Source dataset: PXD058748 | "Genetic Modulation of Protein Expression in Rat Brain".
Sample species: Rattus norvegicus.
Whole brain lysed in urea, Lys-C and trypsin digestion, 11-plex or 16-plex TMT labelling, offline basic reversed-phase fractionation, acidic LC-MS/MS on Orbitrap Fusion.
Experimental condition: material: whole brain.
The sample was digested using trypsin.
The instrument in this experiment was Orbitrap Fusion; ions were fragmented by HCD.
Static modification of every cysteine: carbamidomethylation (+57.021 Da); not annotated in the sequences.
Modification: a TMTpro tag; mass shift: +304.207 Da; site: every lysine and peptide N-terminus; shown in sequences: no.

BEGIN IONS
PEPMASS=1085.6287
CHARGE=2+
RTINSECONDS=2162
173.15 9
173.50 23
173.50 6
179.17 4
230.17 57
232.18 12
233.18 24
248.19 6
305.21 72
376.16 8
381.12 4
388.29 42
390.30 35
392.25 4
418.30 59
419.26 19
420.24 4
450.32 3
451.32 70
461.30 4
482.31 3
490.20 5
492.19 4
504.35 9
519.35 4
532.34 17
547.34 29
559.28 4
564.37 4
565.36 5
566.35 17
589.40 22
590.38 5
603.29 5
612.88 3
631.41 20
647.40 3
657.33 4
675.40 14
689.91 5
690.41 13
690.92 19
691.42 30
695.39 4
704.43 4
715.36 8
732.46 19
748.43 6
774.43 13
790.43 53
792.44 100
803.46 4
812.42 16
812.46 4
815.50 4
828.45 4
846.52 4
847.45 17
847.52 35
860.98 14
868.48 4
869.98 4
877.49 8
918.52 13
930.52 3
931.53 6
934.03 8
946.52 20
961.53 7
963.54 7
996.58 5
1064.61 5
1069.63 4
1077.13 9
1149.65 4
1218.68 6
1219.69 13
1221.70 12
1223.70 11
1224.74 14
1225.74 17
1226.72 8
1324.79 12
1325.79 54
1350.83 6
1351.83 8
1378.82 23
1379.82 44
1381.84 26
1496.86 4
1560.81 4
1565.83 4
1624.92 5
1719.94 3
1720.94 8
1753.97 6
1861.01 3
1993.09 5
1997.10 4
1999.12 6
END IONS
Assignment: IEQDGVKPEDK
How sure: confident, 99%
PTMs: only the fixed ones
Monoisotopic mass: 2169.2463 Da
Mass error: -1.6 ppm
Explained intensity: 49%
Bonds covered: 10 of 10
Protein: Neuromodulin (Gap43, P07936)
Residues: 20-30
Order taken from the database: none
Marked peaks:
intact tag	305.21
a1	390.30
b1	418.30
y1	451.32
a2	519.35
b2	547.34
y2	566.35
internal GVK	589.40
y5^2	612.88
a3	647.40
b3	675.40
b7^2	689.91
y7^2	690.92
y7^2+i	691.42
y3	695.39
internal DGVK	704.43
y8^2	748.43
y4-H2O	774.43
b4	790.43
y4	792.44
y9-H2O^2	803.46
y9^2	812.46
b5	847.45
a6	918.52
b6	946.52
parent-NH3^2	1077.13
y5	1224.74
y5+i	1225.74
a7	1350.83
a7+i	1351.83
b7	1378.82
b10	1719.94